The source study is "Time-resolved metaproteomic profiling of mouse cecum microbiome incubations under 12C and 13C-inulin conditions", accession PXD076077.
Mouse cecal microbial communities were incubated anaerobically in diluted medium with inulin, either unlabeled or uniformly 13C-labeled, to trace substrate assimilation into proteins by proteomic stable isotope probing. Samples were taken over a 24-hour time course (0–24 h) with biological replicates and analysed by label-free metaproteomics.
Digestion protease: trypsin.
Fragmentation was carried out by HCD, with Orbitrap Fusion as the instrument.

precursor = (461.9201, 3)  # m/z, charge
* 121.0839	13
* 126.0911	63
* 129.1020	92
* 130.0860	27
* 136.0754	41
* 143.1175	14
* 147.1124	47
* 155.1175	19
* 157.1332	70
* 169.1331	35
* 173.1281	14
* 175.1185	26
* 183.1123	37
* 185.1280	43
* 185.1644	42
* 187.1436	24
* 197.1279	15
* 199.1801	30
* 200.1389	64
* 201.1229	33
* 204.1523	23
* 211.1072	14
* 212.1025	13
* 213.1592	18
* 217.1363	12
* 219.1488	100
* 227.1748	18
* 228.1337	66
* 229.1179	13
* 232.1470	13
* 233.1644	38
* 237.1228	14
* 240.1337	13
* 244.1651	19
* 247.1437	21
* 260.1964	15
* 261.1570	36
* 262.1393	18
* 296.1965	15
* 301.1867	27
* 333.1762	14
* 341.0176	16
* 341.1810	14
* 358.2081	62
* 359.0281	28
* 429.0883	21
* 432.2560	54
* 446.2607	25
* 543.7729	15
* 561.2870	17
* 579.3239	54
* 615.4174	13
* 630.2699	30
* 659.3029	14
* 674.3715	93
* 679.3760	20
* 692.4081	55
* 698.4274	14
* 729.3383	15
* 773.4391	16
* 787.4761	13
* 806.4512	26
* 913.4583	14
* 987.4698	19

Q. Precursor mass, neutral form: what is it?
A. 1382.738 Da, obtained as 3 × (m/z − 1.00728).

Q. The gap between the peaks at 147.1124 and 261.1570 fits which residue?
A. gap=114.0446; residue=asparagine (N); residue mass=114.0429

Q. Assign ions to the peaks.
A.
147.1124 y1 +K
261.1570 y2 +N
358.2081 y3 +P
987.4698 y8
543.7729 y9^2+ +V
185.1280 b2 +IA
129.1020 y1-18
130.0860 y1-17
341.1810 y3-17
157.1332 a2

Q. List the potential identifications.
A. IALVMDHFVPNK
Conf.: 0.99

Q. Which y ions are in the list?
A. y1, y2, y3, y8 and y9.